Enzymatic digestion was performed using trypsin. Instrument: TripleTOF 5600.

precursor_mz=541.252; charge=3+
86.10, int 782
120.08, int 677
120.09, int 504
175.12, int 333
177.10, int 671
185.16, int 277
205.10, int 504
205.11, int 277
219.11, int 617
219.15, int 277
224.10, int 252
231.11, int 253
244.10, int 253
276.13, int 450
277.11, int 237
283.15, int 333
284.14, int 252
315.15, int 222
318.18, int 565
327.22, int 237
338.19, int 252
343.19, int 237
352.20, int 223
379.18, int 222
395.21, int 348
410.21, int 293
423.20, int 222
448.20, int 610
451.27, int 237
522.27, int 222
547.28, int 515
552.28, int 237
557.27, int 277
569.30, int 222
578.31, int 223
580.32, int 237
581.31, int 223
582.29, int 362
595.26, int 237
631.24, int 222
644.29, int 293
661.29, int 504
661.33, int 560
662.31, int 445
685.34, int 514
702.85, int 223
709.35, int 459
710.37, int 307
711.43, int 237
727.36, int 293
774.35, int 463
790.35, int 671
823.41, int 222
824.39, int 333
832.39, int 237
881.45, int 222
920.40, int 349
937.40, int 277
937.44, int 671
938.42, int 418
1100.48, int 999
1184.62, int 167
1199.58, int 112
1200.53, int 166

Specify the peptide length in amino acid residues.
Length: 14 residues.

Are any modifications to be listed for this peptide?
No modifications to list.

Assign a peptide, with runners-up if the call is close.
GFAFVYFENVDDAK (99%)

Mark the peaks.
ion	m/z
imm(F)	120.08
a2	177.10
b2	205.10
b3	276.13
int. AFV	318.18
b4	423.20
y4	448.20
b5	522.27
y5	547.28
y6-NH3	644.29
y6	661.33
b6	685.34
y13-NH3++	774.35
y7	790.35
b7	832.39
y8-NH3	920.40
y8	937.44
y9	1100.48
y10	1199.58

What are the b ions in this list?
b2, b3, b4, b5, b6 and b7.

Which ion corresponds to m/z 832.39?
The ion b7 gives the peak at m/z 832.39; it corresponds to the first 7 residues (GFAFVYF), charge 1+.

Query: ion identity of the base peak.
You are looking at y9 at m/z 1100.48, which corresponds to the last 9 residues (YFENVDDAK), charge 1+.